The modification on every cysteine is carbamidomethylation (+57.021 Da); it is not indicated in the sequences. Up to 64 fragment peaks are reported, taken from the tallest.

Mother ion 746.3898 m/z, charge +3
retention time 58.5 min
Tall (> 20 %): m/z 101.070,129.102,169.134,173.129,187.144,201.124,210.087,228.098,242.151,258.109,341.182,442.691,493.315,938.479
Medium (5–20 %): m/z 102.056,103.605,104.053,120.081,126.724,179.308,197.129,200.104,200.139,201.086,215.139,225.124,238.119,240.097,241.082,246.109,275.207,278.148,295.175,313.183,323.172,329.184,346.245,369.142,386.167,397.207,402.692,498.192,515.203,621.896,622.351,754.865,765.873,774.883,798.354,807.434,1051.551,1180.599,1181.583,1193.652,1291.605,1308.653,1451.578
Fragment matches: 275.207 y2 | 346.245 y3 | 493.315 y4 | 622.351 y5 | 807.434 y7 | 938.479 y8 | 1051.551 y9 | 1180.599 y10 | 1308.653 y11 | 246.109 b3 | 129.102 y1-H2O | 774.883 y13-NH3^2+ | 228.098 b3-H2O | 341.182 b4-H2O | 329.184 internal-SLQ | 386.167 internal-QEQ | 101.070 imm. Q | 102.056 imm. E | 104.053 imm. M | 120.081 imm. F
Suggested sequence: GSTILSLQEQEIMNAEFAKK
Confidence: 99%
Competing matches: none found
PTMs: none | Monoisotopic mass: 2236.1409 Da | Mass error: +3.0 ppm | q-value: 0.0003 | Observed mass: 2236.148 Da

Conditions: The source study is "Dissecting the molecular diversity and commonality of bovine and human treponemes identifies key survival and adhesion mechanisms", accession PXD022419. Sample conditions: material: cell pellet. Proteolysis: trypsin. The mass spectrometer used for acquisition was Q Exactive.